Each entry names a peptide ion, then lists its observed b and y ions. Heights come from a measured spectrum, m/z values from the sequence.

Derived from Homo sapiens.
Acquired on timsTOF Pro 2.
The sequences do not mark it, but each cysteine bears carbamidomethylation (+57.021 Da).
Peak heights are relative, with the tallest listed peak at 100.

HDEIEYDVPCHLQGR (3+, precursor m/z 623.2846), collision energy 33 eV
-----
picco 1001.421 int. 31 b8
picco 902.353 int. 34 b7
picco 867.425 int. 44 y7
picco 770.373 int. 31 y6
picco 624.262 int. 40 b5
picco 610.342 int. 40 y5
picco 495.220 int. 52 b4
picco 483.751 int. 100 y8++
picco 473.283 int. 47 y4
-----

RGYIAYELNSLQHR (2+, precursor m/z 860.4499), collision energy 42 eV
-----
picco 1563.791 int. 68 y13
picco 996.522 int. 64 y8
picco 867.480 int. 63 y7
picco 853.420 int. 55 b7
picco 724.378 int. 80 b6
picco 561.314 int. 100 b5
-----

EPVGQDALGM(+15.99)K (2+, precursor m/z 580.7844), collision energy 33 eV
-----
picco 934.466 int. 33 y9
picco 835.398 int. 34 y8
picco 778.376 int. 30 y7
picco 697.315 int. 100 b7
picco 650.318 int. 33 y6
picco 535.291 int. 39 y5
picco 464.254 int. 45 y4
picco 351.170 int. 65 y3
picco 326.171 int. 87 b3
picco 294.148 int. 48 y2
picco 227.103 int. 58 b2
-----

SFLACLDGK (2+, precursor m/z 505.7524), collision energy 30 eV
-----
picco 776.397 int. 100 y7
picco 663.313 int. 59 y6
picco 592.276 int. 49 y5
picco 432.245 int. 25 y4
picco 419.229 int. 48 b4
picco 348.192 int. 17 b3
picco 319.161 int. 47 y3
picco 235.108 int. 26 b2
-----

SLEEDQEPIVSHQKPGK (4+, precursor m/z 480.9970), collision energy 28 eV
-----
picco 993.584 int. 24 y9
picco 880.500 int. 79 y8
picco 796.407 int. 29 y14++
picco 781.432 int. 21 y7
picco 731.886 int. 74 y13++
picco 702.294 int. 50 b6
picco 694.399 int. 42 y6
picco 574.235 int. 41 b5
picco 557.341 int. 30 y5
picco 545.822 int. 50 y10++
picco 497.296 int. 45 y9++
picco 459.209 int. 67 b4
picco 440.754 int. 75 y8++
picco 429.282 int. 100 y4
picco 391.219 int. 55 y7++
picco 347.703 int. 73 y6++
picco 301.187 int. 63 y3
-----

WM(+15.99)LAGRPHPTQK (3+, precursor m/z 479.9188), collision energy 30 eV
-----
picco 1104.627 int. 24 y10
picco 991.543 int. 63 y9
picco 965.477 int. 58 b8
picco 920.506 int. 29 y8
picco 828.419 int. 26 b7
picco 731.366 int. 19 b6
picco 707.383 int. 42 y6
picco 646.322 int. 58 b11++
picco 626.335 int. 52 y11++
picco 610.331 int. 51 y5
picco 582.293 int. 38 b10++
picco 552.817 int. 59 y10++
picco 496.275 int. 53 y9++
picco 483.242 int. 36 b8++
picco 473.272 int. 54 y4
picco 460.757 int. 51 y8++
picco 447.206 int. 47 b3
picco 432.246 int. 76 y7++
picco 376.219 int. 100 y3
picco 366.187 int. 51 b6++
picco 354.195 int. 60 y6++
picco 334.122 int. 42 b2
picco 275.171 int. 42 y2
-----

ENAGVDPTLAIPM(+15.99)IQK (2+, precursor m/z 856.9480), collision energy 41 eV
-----
picco 1242.676 int. 45 y11
picco 1127.649 int. 35 y10
picco 1081.552 int. 25 b11
picco 816.465 int. 73 y7
picco 784.347 int. 91 b8
picco 745.428 int. 69 y6
picco 632.344 int. 92 y5
picco 586.247 int. 60 b6
picco 315.130 int. 100 b3
-----

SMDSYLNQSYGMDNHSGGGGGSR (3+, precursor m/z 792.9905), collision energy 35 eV
-----
picco 1438.576 int. 7 y15
picco 1188.481 int. 47 y13
picco 1079.946 int. 47 y21++
picco 1026.420 int. 27 b9
picco 1022.432 int. 46 y20++
picco 1000.419 int. 22 y11
picco 978.916 int. 38 y19++
picco 939.388 int. 61 b8
picco 897.385 int. 24 y18++
picco 840.843 int. 92 y17++
picco 811.329 int. 31 b7
picco 783.821 int. 41 y16++
picco 771.349 int. 32 y9
picco 719.792 int. 100 y15++
picco 697.286 int. 51 b6
picco 676.276 int. 63 y14++
picco 634.290 int. 64 y8
picco 594.744 int. 95 y13++
picco 584.202 int. 87 b5
picco 566.233 int. 64 y12++
picco 547.258 int. 52 y7
picco 500.713 int. 44 y11++
picco 490.237 int. 37 y6
picco 443.200 int. 49 y10++
picco 433.215 int. 50 y5
picco 421.139 int. 59 b4
picco 386.178 int. 61 y9++
picco 334.107 int. 99 b3
picco 319.172 int. 20 y3
picco 219.080 int. 55 b2
-----

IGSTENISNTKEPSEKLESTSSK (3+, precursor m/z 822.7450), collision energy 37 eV
-----
picco 1274.622 int. 36 b12
picco 1054.521 int. 75 y19++
picco 990.000 int. 55 y18++
picco 932.979 int. 73 y17++
picco 876.437 int. 50 y16++
picco 858.426 int. 59 b16++
picco 832.921 int. 76 y15++
picco 751.383 int. 57 y7
picco 725.375 int. 61 y13++
picco 661.328 int. 100 y12++
picco 638.299 int. 58 y6
picco 602.278 int. 63 b6
picco 596.806 int. 66 y11++
picco 509.257 int. 90 y5
picco 504.764 int. 21 y9++
picco 488.235 int. 40 b5
-----

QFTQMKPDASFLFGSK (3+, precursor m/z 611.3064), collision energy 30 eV
-----
picco 1068.536 int. 29 y10
picco 856.456 int. 69 y8
picco 852.427 int. 86 y15++
picco 785.419 int. 50 y7
picco 778.893 int. 100 y14++
picco 698.387 int. 68 y6
picco 664.339 int. 98 y12++
picco 598.819 int. 98 y11++
picco 551.319 int. 95 y5
picco 534.772 int. 76 y10++
picco 438.235 int. 66 y4
picco 393.213 int. 92 y7++
picco 234.145 int. 86 y2
-----